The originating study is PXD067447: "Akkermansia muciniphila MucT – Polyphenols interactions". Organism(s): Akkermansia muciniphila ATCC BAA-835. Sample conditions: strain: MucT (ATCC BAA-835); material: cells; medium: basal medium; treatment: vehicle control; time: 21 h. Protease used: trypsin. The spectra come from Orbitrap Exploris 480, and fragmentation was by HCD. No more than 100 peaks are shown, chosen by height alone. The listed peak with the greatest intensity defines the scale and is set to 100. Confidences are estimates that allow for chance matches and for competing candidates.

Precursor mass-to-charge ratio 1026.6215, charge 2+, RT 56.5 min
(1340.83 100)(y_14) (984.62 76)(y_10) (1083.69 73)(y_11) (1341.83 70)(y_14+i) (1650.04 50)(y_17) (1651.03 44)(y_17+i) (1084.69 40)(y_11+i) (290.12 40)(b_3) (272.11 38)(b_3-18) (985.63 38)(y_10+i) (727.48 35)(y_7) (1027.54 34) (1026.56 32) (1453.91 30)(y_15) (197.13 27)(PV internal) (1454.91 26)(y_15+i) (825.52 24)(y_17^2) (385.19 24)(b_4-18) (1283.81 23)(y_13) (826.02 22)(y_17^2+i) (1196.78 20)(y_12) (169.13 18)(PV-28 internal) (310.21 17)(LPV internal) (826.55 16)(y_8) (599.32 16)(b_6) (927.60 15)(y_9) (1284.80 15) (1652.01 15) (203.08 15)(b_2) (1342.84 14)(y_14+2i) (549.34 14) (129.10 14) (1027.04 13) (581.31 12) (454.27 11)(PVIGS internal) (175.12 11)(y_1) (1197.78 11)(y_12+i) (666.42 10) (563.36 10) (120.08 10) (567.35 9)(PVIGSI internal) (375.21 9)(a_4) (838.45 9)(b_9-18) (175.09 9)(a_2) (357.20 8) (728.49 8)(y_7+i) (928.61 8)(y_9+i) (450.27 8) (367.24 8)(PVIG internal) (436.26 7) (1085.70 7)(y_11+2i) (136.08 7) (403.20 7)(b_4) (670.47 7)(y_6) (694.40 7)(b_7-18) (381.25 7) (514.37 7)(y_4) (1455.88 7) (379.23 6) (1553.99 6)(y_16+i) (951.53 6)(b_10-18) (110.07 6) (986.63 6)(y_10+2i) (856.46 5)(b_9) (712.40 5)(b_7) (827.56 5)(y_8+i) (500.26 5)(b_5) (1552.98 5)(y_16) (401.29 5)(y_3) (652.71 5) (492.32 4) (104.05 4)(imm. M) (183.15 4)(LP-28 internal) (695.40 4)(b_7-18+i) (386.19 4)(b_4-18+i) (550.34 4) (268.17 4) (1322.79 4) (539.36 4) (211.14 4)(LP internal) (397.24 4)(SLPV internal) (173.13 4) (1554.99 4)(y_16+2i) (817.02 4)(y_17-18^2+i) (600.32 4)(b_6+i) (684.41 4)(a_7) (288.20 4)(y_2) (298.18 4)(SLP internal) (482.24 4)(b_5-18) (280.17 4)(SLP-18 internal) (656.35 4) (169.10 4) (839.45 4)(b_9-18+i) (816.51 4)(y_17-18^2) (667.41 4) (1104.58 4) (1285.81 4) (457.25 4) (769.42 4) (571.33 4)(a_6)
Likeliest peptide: AMSLPVIGSIVGTVGGVLLIR (prob. 0.99)
Theoretical neutral mass: 2051.2177 Da
Precursor mass error: +5.2 ppm
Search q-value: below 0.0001
Protein: Uncharacterized protein (Amuc_0164, B2ULW4)
Residues: 35-55
Precursor neutral mass: 2051.228 Da